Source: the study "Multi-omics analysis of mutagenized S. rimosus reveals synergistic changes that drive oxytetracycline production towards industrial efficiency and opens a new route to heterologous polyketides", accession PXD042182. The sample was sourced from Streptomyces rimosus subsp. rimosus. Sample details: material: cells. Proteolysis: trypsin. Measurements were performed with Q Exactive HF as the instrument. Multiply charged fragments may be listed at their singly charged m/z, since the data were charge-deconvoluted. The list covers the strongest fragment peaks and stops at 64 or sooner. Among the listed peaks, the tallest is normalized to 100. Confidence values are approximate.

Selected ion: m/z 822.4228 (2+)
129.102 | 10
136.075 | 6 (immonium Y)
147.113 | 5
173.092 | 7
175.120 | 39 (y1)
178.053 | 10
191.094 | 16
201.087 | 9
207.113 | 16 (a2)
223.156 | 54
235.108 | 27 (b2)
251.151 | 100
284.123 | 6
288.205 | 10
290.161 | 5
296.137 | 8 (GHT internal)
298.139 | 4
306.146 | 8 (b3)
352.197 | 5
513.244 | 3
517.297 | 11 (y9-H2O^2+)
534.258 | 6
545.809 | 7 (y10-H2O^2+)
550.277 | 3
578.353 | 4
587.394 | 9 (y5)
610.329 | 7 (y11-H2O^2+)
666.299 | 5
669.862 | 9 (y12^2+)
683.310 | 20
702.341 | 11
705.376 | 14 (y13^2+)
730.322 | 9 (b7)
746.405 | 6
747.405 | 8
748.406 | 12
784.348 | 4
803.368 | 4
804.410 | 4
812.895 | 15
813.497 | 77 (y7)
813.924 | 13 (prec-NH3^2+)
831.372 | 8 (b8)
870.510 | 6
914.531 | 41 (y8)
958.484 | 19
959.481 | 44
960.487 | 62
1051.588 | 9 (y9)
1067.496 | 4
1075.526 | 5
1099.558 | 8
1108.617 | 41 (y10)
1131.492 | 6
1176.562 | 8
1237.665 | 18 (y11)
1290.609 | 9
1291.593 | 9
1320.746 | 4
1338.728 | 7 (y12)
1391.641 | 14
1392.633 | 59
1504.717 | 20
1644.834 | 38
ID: AYATEGHTPETVLVR
Chance of being right: 0.99
Modified residues: none
Elemental formula: C72H114N20O24
Theoretical neutral mass: 1642.8315 Da
Precursor mass error: -0.3 ppm
Matched intensity: 37%
Cleavages seen: 9 of 14
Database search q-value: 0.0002
From protein: Phosphoserine phosphatase RsbP (rsbP1, A0ABY3YU87)
Location: 422-436
Taxon: Streptomyces rimosus
Neutral mass: 1642.831 Da